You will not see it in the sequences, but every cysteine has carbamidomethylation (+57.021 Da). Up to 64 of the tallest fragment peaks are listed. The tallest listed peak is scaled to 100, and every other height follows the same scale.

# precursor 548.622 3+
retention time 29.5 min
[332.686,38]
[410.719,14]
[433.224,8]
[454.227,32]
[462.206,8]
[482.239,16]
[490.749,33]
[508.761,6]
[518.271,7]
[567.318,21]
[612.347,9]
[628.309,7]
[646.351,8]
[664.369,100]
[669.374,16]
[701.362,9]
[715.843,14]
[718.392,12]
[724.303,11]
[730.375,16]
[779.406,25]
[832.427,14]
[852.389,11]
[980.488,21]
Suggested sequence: KKYP[Oxidation]GGAFDPLGYSK (prob. 0.35)
Observed mass: 1642.844 Da
Fragment ions: y4 at 454.227, y5 at 567.318, y6 at 664.369, y6^2 at 332.686, y7 at 779.406, b7 at 718.392, b8^2 at 433.224, b9 at 980.488, b9^2 at 490.749, y6-18 at 646.351, b7-17 at 701.362, b9-17^2 at 482.239

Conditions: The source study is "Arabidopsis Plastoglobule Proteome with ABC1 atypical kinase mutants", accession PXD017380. The sample under study is from Arabidopsis thaliana. Conditions of this sample: strain: Col-0; time: 2.5 weeks growth; medium: soil, 16 hour photoperiod. The proteins were cleaved with trypsin. MS instrument: Q Exactive.